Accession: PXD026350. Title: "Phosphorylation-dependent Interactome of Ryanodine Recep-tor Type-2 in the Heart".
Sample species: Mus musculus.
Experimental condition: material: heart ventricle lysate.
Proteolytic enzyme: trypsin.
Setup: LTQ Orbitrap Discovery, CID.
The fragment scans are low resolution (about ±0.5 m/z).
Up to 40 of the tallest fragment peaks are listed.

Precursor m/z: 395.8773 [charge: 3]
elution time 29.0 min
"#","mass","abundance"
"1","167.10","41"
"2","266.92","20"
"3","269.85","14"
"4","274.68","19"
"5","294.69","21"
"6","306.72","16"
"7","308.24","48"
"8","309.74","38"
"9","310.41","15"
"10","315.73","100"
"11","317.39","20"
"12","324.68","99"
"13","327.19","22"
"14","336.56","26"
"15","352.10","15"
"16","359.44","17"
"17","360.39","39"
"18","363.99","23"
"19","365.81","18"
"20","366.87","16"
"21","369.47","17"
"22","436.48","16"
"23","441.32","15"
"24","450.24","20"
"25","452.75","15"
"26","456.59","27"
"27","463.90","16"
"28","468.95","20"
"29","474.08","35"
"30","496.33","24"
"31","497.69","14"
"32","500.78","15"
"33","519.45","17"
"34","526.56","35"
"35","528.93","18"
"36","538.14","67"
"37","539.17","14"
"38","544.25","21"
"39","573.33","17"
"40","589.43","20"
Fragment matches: y3 +M(ox)FK (441.32) | y4 +P (538.14) | y4++ (269.85) | y5++ +D (327.19) | y8++ +LPK (496.33) | b2 +H(cam)L (308.24) | b5++ +PKD (324.68) | b5-H2O++ (315.73) | a1 (167.10) | y4 M+1 (539.17)
Hits:
1. H(cam)LPKDPM(ox)FK, possible
2. (cam)-HLPKDPM(ox)FK, unlikely
Too few site-determining ions to place the modification firmly.
Neutral mass: 1184.610 Da